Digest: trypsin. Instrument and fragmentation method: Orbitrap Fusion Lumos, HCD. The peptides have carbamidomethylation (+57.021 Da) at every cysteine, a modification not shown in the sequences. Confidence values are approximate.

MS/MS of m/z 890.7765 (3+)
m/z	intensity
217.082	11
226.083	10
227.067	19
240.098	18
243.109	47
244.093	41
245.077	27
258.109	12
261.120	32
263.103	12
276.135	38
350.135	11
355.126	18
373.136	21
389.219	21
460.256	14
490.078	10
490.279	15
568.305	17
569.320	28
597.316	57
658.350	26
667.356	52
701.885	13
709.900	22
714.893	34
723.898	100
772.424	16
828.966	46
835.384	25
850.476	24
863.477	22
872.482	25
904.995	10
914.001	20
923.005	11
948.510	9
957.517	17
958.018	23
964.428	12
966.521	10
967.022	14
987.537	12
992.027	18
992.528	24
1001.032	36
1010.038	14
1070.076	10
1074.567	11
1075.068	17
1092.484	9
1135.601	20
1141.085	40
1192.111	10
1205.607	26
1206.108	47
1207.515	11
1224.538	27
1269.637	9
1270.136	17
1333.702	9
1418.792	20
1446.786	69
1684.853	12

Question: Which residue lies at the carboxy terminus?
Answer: The residue is asparagine (N).

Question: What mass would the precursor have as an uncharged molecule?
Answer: Subtract 1.00728 from the m/z and multiply the result by 3: 2669.308 Da.

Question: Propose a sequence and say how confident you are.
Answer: FQLAHPRSPTPTLPLSTSSFDEQN [confident]

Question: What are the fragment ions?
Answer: 217.082: int. DE-CO | 227.067: int. DE-H2O | 240.098: int. EQ-H2O | 243.109: y2-H2O | 244.093: y2-NH3 | 245.077: int. DE | 258.109: int. EQ | 261.120: y2 | 263.103: int. FD | 276.135: b2 | 350.135: int. SFD | 373.136: y3-NH3 | 389.219: b3 | 460.256: b4 | 568.305: b10++ | 569.320: a5 | 597.316: b5 | 658.350: b12-H2O++ | 667.356: b12++ | 714.893: b13-H2O++ | 723.898: b13++ | 772.424: b14++ | 828.966: b15++ | 850.476: b7 | 863.477: b16-H2O++ | 872.482: b16++ | 914.001: b17-H2O++ | 923.005: b17++ | 957.517: b18-H2O++ | 958.018: b18-NH3++ | 966.521: b18++ | 967.022: b18++ iso1 | 1001.032: b19-H2O++ | 1010.038: b19++ | 1074.567: b20-H2O++ | 1075.068: b20-NH3++ | 1135.601: b10 | 1141.085: b21++ | 1205.607: b22++ | 1206.108: b22++ iso1 | 1207.515: y11-NH3 | 1224.538: y11 | 1269.637: b23++ | 1270.136: b23++ iso1 | 1333.702: b12 | 1418.792: a13 | 1446.786: b13

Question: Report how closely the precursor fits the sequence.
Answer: With a calculated m/z of 890.7768, the error comes to -0.3 ppm.

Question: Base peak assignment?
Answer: The signal at m/z 723.898 is annotated b13++: the first 13 residues (FQLAHPRSPTPTL), charge 2+.

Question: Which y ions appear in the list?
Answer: y2 and y11.